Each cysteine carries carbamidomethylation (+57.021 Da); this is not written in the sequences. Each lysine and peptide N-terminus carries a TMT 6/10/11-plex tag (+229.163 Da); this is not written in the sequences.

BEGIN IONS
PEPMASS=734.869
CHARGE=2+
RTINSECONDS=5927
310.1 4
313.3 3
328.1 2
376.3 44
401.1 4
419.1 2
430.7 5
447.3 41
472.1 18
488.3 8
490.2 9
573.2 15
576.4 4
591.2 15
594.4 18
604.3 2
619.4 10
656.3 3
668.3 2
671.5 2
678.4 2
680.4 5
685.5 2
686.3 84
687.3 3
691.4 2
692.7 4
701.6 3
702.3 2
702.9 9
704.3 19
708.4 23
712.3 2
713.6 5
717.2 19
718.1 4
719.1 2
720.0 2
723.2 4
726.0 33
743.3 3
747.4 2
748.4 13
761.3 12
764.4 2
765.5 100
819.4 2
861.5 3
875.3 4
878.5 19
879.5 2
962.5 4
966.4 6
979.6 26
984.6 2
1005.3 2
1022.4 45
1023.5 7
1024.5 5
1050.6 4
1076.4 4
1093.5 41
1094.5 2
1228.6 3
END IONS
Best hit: ECGQM[Oxidation]QNK
Assignment confidence: medium
Observed mass: 1467.723 Da
Fragment annotation: 376.3 -> y1 | 490.2 -> y2 | 765.5 -> y4 | 447.3 -> y5^2 | 576.4 -> b3 | 704.3 -> b4 | 979.6 -> b6 | 1093.5 -> b7 | 472.1 -> y2-H2O | 747.4 -> y4-H2O | 748.4 -> y4-NH3 | 686.3 -> b4-H2O | 962.5 -> b6-NH3 | 1076.4 -> b7-NH3 | 726.0 -> p-H2O^2 | 1094.5 -> b7+i

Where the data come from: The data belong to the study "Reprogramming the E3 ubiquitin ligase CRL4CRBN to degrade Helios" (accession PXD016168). This sample is of Homo sapiens origin. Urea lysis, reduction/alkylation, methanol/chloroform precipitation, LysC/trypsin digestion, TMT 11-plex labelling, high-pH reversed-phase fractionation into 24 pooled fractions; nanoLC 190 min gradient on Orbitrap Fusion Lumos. Sample conditions: run type: fraction series; strain: Jurkat; material: cells; health: T-cell acute lymphoblastic leukemia cell line; time: 4 hours; tmt channels: vehicle (DMSO) x3, ALV1 1 µM, ALV2 1 µM; fraction: 1. Proteins were subjected to digestion with trypsin. Mass spectrometer Orbitrap Fusion Lumos, fragmentation CID. The fragment scans are low resolution (about ±0.5 m/z).